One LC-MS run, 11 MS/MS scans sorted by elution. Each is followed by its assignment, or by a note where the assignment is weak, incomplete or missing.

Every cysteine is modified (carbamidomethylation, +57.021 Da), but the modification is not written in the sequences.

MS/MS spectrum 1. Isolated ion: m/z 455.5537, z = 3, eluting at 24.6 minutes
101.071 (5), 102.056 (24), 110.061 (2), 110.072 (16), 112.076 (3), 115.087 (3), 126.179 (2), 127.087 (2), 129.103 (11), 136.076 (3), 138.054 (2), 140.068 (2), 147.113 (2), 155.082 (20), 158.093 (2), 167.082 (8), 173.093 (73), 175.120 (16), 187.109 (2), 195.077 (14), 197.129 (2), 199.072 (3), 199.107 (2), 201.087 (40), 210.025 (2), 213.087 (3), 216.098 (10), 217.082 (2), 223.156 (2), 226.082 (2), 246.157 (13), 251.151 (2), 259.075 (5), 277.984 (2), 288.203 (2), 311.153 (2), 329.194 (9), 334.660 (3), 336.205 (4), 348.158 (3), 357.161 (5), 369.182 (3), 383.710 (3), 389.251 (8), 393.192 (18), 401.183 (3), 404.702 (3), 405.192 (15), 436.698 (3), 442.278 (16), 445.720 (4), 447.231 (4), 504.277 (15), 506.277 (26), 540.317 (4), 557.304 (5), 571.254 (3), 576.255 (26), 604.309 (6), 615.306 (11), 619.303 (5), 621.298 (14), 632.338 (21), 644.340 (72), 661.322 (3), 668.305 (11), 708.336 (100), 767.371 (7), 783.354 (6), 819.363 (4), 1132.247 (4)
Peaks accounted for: nothing assigned
Interpretation: not identified

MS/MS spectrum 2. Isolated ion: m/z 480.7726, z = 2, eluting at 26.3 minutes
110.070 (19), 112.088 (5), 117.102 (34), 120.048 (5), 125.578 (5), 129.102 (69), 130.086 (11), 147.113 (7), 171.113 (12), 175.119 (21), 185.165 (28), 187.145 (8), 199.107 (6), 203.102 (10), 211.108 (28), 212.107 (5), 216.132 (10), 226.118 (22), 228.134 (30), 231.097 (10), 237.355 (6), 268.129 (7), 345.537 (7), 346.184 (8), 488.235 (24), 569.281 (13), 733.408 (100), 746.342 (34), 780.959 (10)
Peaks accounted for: nothing assigned
Interpretation: no peptide assigned

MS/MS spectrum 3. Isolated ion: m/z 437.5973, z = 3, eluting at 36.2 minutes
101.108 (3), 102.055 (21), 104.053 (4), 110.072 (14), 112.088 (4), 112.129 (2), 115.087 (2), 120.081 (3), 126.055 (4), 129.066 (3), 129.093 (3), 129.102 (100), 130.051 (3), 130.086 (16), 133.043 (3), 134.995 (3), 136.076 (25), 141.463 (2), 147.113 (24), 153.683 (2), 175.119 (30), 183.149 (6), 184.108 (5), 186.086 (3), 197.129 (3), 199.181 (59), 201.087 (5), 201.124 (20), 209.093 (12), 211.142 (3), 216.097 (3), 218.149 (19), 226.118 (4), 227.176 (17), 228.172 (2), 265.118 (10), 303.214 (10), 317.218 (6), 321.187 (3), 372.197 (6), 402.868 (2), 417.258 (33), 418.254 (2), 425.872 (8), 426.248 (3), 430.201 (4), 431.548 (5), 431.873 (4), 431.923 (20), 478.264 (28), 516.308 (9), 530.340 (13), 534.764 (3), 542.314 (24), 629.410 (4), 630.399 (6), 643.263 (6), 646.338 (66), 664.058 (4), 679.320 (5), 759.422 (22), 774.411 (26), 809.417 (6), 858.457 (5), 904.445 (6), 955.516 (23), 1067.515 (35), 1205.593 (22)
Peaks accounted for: 147.113 y1 | 858.457 y7 | 955.516 y8 | 478.264 y8 2+ | 542.314 y9 2+ | 228.172 b2 | 129.102 y1-H2O | 130.086 y1-NH3 | 211.142 b2-NH3 | 101.108 a1 | 431.923 precursor-NH3 3+ | 102.055 Imm-E | 112.088 Imm-R-NH3
Interpretation: KVKPIRPDTEK [0.75]

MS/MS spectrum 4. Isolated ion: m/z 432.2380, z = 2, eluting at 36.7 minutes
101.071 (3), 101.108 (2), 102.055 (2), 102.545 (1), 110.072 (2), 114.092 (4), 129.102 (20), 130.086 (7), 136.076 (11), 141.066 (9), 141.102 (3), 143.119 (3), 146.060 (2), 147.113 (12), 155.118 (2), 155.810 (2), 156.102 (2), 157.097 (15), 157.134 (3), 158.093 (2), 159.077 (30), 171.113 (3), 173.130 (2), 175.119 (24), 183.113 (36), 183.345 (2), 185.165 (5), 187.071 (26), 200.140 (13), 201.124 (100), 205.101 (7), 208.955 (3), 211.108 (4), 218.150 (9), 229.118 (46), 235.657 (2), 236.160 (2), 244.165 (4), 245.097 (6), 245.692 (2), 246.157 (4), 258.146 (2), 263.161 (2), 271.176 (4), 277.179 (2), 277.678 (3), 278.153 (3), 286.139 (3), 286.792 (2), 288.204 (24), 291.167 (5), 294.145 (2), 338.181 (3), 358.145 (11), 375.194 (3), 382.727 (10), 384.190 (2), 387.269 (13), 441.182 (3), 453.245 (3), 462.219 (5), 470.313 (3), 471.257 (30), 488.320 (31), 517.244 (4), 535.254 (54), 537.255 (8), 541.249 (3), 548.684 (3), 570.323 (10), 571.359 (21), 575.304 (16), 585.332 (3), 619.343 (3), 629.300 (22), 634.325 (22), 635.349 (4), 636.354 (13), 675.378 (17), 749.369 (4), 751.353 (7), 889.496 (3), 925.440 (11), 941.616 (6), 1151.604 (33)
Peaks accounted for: 175.119 y1 | 288.204 y2 | 387.269 y3 | 488.320 y4 | 635.349 y5 | 229.118 b2 | 158.093 y1-NH3 | 271.176 y2-NH3 | 470.313 y4-H2O | 235.657 y4-H2O 2+ | 571.359 y5-CH4SO | 211.108 b2-H2O | 358.145 b3-H2O | 102.055 a1 | 201.124 a2
Interpretation: EVM[+15.9949]TVLR [0.85]
Mass error: +3.7 ppm | Intensity explained: 33% | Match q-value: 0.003

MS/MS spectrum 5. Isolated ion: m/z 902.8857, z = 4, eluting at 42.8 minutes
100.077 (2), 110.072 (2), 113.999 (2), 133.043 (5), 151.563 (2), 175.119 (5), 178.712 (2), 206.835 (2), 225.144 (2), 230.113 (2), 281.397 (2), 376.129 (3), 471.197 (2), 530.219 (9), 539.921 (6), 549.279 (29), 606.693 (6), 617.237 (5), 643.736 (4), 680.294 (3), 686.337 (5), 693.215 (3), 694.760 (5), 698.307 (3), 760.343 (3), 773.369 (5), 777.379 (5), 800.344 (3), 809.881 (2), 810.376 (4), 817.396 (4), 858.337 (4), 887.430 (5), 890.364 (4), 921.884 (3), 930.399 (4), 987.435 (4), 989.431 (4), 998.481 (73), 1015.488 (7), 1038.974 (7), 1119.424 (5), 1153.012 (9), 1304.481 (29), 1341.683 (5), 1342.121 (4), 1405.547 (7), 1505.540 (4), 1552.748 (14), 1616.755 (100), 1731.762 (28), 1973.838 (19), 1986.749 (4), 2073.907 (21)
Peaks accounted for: nothing assigned
Interpretation: unidentified
Seems to contain ions of: EDERPACTCNATQTNQDPSM[+15.9949]SSLPQSHPNYR (4+, m/z 902.64): 175.119 y1 | 530.219 b4 | 549.279 y4 | 686.337 y5 | 698.307 b6 | 773.369 y6 | 858.337 b7 | 998.481 y8 | 1119.424 b9 | 1405.547 b12 | 1616.755 y14

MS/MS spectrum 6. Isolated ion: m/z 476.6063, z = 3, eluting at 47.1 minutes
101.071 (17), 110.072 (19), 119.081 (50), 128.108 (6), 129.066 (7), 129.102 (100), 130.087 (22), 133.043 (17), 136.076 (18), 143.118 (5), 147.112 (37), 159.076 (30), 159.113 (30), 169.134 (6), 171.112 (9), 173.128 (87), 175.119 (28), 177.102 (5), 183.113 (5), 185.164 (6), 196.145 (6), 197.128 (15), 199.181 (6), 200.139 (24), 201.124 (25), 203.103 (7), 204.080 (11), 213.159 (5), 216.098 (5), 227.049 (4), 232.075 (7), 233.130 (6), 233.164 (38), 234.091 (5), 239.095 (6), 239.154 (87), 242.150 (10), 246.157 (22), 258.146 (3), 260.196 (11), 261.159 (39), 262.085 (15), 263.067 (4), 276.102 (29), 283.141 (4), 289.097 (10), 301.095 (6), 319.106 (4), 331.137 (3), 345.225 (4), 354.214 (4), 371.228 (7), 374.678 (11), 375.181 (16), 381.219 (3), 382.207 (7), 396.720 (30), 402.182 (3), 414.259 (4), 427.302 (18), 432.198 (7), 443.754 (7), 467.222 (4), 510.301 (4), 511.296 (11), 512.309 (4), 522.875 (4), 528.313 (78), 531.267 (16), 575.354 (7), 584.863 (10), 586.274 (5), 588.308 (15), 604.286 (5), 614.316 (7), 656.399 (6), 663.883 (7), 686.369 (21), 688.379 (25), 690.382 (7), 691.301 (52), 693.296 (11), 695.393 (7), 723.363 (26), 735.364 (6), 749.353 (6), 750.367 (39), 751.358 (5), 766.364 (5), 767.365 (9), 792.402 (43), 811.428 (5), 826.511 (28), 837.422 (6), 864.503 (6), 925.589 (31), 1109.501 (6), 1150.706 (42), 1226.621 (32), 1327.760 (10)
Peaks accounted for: 147.112 y1 | 528.313 y6 | 656.399 y7 | 826.511 y9 | 925.589 y10 | 663.883 y13 2+ | 262.085 b2 | 129.102 y1-H2O | 130.087 y1-NH3 | 511.296 y6-NH3 | 575.354 y12-NH3 2+ | 234.091 a2 | 101.071 Imm-Q | 133.043 Imm-C(cam)
Interpretation: TCQIVGLKPAGGVK [0.90]
Mass error: +0.3 ppm | Intensity explained: 23% | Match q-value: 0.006

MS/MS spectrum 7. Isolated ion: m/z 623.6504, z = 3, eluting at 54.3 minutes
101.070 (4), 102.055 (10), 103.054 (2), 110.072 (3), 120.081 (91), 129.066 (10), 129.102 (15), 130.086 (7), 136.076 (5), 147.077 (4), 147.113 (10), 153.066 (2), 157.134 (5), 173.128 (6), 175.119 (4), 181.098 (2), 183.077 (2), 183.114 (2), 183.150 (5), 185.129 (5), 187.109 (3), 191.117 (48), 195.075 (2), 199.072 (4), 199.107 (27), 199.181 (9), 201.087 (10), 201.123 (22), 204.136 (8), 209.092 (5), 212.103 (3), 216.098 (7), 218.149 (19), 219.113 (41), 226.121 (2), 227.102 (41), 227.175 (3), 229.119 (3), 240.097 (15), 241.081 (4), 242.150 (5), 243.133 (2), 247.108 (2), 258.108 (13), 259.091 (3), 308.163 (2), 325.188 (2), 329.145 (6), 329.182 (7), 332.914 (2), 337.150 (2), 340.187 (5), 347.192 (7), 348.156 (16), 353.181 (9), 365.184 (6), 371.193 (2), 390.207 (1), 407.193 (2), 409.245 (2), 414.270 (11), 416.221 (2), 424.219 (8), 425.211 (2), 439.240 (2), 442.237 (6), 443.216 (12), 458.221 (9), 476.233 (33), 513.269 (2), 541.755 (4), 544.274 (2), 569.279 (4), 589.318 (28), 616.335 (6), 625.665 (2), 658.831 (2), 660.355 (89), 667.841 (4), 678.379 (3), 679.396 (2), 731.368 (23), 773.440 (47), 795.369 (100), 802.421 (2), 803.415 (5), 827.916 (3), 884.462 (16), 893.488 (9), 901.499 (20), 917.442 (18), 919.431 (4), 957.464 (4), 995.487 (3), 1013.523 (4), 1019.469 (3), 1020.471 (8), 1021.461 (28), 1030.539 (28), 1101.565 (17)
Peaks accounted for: 147.113 y1 | 204.136 y2 | 414.270 y4 | 678.379 y6 | 884.462 y16 2+ | 216.098 b2 | 1021.461 b9 | 129.102 y1-H2O | 130.086 y1-NH3 | 187.109 y2-NH3 | 199.072 b2-NH3 | 101.070 Imm-Q | 102.055 Imm-E | 120.081 Imm-F | 136.076 Imm-Y
Interpretation: TNTDGFKEQGITYPIGK [0.55]

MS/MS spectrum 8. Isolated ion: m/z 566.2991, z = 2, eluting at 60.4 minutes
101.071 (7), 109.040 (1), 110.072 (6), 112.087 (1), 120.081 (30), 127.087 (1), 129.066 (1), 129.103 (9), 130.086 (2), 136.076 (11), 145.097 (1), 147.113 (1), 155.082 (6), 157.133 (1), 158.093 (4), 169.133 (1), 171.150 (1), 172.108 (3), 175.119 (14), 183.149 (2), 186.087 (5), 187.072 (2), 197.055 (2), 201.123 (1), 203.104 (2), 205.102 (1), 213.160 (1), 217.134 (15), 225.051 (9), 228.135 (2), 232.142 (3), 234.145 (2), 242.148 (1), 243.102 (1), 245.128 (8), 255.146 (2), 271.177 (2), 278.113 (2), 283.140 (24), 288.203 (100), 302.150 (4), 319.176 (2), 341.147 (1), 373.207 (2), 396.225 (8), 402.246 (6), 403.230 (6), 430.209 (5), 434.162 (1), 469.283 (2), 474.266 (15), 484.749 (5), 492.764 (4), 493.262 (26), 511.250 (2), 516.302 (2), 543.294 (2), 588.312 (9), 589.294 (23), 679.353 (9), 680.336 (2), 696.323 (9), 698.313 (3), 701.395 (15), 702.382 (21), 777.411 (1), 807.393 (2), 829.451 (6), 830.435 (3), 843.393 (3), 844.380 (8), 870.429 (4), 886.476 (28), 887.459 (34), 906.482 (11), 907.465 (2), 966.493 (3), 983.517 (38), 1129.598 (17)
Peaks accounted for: 175.119 y1 | 288.203 y2 | 403.230 y3 | 474.266 y4 | 588.312 y5 | 701.395 y6 | 829.451 y7 | 886.476 y8 | 983.517 y9 | 245.128 b2 | 302.150 b3 | 430.209 b4 | 543.294 b5 | 843.393 b8 | 158.093 y1-NH3 | 271.177 y2-NH3 | 966.493 y9-NH3 | 217.134 a2 | 127.087 PG-CO internal | 155.082 PG internal | 186.087 GQ internal | 187.072 AD internal | 228.135 LN internal | 242.148 QL internal | 283.140 PGQ internal | 396.225 PGQL internal | 101.071 Imm-Q | 112.087 Imm-R-NH3 | 120.081 Imm-F
Interpretation: FPGQLNADLR via the M+1 peak [0.90]
Intensity explained: 58%

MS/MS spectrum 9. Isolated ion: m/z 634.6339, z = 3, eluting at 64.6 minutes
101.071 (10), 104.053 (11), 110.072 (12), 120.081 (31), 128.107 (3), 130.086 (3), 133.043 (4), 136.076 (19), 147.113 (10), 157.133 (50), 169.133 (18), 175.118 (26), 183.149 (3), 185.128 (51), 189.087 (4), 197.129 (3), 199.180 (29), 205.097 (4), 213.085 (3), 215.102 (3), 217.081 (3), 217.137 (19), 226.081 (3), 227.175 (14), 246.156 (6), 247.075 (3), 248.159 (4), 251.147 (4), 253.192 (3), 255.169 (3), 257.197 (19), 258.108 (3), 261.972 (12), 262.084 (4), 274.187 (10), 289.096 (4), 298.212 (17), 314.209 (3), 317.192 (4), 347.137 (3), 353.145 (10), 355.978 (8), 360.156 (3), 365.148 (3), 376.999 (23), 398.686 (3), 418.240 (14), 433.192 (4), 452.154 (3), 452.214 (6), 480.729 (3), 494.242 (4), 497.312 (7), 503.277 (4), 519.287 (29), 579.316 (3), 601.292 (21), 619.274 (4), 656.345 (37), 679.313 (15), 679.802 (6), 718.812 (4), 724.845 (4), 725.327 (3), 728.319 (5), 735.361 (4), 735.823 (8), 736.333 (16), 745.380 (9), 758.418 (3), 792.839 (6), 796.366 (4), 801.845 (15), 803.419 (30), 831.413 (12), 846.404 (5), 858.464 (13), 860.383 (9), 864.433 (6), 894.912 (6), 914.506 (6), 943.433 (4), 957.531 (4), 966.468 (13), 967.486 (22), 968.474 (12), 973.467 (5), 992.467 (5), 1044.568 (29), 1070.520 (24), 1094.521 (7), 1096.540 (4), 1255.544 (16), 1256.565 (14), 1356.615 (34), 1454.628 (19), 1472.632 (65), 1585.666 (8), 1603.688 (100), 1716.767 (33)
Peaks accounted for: 175.118 y1 | 274.187 y2 | 601.292 y5 | 860.383 y7 | 725.327 b6 | 796.366 b7 | 398.686 b7 2+ | 943.433 b8 | 101.071 Imm-Q | 104.053 Imm-M | 120.081 Imm-F | 133.043 Imm-C(cam)
Interpretation: KCTTSFAFVMQPDDVR [0.45]
Probably mixed in: LAIMDTCQYFHTTAAR (3+, m/z 633.63): 185.128 b2 | 246.156 y2 | 298.212 b3 | 317.192 y3 | 418.240 y4 | 519.287 y5 | 656.345 y6 | 803.419 y7

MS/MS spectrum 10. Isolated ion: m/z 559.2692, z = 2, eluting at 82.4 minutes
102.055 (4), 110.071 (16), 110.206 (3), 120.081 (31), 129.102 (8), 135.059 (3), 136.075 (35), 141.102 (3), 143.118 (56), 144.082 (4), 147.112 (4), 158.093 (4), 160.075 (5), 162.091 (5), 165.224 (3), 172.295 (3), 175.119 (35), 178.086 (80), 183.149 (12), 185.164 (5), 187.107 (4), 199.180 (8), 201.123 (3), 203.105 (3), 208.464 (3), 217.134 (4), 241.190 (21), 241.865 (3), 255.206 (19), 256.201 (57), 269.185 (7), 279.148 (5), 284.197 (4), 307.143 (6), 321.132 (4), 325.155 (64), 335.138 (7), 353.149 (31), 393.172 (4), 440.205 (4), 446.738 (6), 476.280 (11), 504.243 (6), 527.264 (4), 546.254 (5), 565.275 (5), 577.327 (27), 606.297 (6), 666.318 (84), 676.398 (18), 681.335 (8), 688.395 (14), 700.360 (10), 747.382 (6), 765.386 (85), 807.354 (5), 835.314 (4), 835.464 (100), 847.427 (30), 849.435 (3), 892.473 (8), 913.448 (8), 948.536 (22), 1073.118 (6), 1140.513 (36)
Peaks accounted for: nothing assigned
Interpretation: no confident match

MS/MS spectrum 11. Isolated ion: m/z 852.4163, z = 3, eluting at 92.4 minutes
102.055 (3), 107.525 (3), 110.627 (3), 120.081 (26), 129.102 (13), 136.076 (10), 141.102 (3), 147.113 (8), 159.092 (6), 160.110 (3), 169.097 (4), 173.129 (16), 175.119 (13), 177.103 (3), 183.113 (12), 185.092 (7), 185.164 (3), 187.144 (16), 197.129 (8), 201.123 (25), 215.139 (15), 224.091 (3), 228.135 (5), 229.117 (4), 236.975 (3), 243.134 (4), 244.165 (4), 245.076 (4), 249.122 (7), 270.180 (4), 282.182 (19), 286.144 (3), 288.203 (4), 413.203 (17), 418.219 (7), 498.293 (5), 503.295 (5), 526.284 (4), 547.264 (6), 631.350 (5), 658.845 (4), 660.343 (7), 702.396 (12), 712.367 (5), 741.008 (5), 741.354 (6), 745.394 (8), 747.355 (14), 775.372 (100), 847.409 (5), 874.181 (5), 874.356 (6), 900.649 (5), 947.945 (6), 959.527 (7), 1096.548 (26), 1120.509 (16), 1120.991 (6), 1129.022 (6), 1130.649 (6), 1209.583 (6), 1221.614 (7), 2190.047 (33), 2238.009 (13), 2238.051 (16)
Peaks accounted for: nothing assigned
Interpretation: no confident match

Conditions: Species of origin: Drosophila melanogaster. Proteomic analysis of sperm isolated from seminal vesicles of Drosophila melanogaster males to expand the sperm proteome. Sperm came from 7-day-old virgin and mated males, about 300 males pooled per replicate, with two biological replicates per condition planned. Sample details: strain: w1118; material: sperm from seminal vesicles; time: 7 days old; medium: cornmeal medium. The sample was digested using trypsin. Instrument = Q Exactive.